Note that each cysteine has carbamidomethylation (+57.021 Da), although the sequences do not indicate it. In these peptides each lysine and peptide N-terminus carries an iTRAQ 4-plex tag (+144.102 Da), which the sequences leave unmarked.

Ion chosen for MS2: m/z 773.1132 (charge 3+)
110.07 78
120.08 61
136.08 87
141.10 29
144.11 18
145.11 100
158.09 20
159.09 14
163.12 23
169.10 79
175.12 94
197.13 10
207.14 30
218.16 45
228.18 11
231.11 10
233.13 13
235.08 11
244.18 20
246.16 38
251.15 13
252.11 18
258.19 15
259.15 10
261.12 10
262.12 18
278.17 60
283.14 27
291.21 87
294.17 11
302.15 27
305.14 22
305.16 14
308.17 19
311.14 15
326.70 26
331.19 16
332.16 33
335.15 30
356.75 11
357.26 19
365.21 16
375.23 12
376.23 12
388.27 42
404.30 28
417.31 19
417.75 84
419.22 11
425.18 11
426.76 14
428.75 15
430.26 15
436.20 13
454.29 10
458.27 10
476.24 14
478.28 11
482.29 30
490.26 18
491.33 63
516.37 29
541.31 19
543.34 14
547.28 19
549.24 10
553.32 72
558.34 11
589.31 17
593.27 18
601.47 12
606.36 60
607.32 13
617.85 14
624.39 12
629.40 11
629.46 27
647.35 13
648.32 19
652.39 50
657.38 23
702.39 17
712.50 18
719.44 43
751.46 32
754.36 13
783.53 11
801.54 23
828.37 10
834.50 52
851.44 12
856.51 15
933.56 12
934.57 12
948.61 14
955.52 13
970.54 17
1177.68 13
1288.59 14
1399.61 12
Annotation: 291.21: y1 +K, 404.30: y2 +L, 491.33: y3 +S, 606.36: y4 +D, 719.44: y5 +L, 856.51: y6 +H, 428.75: y6²⁺, 970.54: y7 +N, 417.31: b1 +K, 516.37: b2 +V, 629.46: b3 +I, 801.54: b5 +TA, 948.61: b6 +F, 1177.68: b8 +ND, 617.85: b9²⁺ +G, 712.50: b4-H2O, 356.75: b4-H2O²⁺, 783.53: b5-H2O, 601.47: a3, 478.28: internal LNHL, 110.07: imm H, 120.08: imm F, 145.11: tag ion
Proposed sequence: KVITAFNDGLNHLDSLK
Estimated confidence: firm, 99%
Other contenders: n/a
Chemical formula: C96[13C]9H173N26[15N]3O29
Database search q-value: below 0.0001
Order not fixed by the main ion series: T4-A5, N7-D8

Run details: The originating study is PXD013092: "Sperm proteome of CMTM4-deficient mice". The sample was obtained from Mus musculus. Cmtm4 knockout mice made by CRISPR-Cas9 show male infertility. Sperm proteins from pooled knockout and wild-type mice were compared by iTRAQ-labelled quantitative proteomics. Peptides were generated by digestion with trypsin. Recorded on Q Exactive.